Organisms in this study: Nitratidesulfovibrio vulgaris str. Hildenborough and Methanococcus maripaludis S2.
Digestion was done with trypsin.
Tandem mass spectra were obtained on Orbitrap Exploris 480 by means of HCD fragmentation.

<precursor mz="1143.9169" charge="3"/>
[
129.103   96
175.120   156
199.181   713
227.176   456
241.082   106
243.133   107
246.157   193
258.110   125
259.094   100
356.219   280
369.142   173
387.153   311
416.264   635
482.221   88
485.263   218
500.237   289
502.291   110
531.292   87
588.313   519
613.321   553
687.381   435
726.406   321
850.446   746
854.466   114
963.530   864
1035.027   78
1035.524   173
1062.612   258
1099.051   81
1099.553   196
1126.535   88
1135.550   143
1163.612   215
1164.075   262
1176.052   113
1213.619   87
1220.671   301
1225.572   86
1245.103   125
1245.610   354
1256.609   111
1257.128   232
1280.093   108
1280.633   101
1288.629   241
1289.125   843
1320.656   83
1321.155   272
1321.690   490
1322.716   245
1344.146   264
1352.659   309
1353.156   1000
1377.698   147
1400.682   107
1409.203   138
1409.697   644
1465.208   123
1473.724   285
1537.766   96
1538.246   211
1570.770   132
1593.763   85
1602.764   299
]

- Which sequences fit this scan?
  #1 IIEEQIQSYEQRVEM[Oxidation]SETGTVLYVGDGIAR (90%)

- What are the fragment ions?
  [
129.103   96 [?]
175.120   156 [y1]
199.181   713 [a2]
227.176   456 [b2]
241.082   106 [int(EE-H2O)]
243.133   107 [int(IE)]
246.157   193 [y2]
258.110   125 [int(EQ)]
259.094   100 [int(EE)]
356.219   280 [b3]
369.142   173 [int(EEQ-H2O)]
387.153   311 [int(EEQ)]
416.264   635 [y4]
482.221   88 [?]
485.263   218 [b4]
500.237   289 [int(IEEQ)]
502.291   110 [?]
531.292   87 [y5]
588.313   519 [y6]
613.321   553 [b5]
687.381   435 [y7]
726.406   321 [b6]
850.446   746 [y8]
854.466   114 [b7]
963.530   864 [y9]
1035.027   78 [y19(2+)]
1035.524   173 [y19(2+) isotope]
1062.612   258 [?]
1099.051   81 [y20(2+)]
1099.553   196 [y20(2+) isotope]
1126.535   88 [?]
1135.550   143 [?]
1163.612   215 [?]
1164.075   262 [?]
1176.052   113 [b20-NH3(2+)]
1213.619   87 [?]
1220.671   301 [y12]
1225.572   86 [b21-NH3(2+)]
1245.103   125 [y22(2+)]
1245.610   354 [y22(2+) isotope]
1256.609   111 [?]
1257.128   232 [?]
1280.093   108 [?]
1280.633   101 [?]
1288.629   241 [y23(2+)]
1289.125   843 [?]
1320.656   83 [y24-CH4SO(2+)]
1321.155   272 [?]
1321.690   490 [?]
1322.716   245 [?]
1344.146   264 [y24-NH3(2+)]
1352.659   309 [y24(2+)]
1353.156   1000 [?]
1377.698   147 [?]
1400.682   107 [y25-NH3(2+)]
1409.203   138 [y25(2+)]
1409.697   644 [?]
1465.208   123 [?]
1473.724   285 [?]
1537.766   96 [?]
1538.246   211 [?]
1570.770   132 [?]
1593.763   85 [y28-NH3(2+)]
1602.764   299 [?]
]

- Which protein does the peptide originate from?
  ATP synthase subunit alpha (atpA, Q72E02, Nitratidesulfovibrio vulgaris), residues 11 to 40.

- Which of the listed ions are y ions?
  y1, y2, y4, y5, y6, y7, y8, y9, y12, y19, y20, y22, y23, y24 and y25.